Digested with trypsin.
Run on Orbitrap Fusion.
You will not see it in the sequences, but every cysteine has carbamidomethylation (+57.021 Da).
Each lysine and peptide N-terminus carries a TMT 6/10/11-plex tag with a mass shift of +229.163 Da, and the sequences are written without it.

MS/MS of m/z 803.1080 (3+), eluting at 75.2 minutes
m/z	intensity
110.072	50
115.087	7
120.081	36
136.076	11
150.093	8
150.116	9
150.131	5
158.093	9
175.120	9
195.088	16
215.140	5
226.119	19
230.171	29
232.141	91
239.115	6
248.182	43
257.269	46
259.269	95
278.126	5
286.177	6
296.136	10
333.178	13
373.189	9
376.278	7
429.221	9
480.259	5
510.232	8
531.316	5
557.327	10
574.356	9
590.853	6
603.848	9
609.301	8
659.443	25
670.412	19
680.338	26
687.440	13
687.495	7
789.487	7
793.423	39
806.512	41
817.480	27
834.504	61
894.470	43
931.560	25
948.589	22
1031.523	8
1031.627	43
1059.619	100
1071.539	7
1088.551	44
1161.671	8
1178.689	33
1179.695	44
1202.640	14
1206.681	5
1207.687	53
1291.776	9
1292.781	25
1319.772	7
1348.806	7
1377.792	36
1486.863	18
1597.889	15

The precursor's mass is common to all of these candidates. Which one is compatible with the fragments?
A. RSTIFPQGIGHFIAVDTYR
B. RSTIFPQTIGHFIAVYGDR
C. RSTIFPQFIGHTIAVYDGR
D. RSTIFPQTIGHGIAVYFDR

The peptide is RSTIFPQFIGHTIAVYDGR (C).

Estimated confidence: 99%
Identified fragments: b7 = 1059.619, y2 = 232.141, b5 = 834.504, Imm-H = 110.072, y10 = 1088.551, a8 isotope = 1179.695, a7 = 1031.627, y8 = 894.470, a5 = 806.512, y7 = 793.423, Imm-F = 120.081, a8 = 1178.689, cleaved tag = 230.171, b5-NH3 = 817.480, y6 = 680.338, a4 = 659.443, b6 = 931.560, internal PQ = 226.119, b4-NH3 = 670.412, internal GH = 195.088, b4 = 687.440, Imm-Y = 136.076, internal GHT = 296.136, b3-NH3 = 557.327, b3 = 574.356, y1-NH3 = 158.093, internal FPQ = 373.189, b8++ = 603.848, y1 = 175.120, a9 = 1291.776, y9 = 1031.523, y5 = 609.301, y4 = 510.232, b9 = 1319.772, internal HT = 239.115, internal TIA = 286.177, internal GHT-H2O = 278.126, b8 = 1206.681, internal TI = 215.140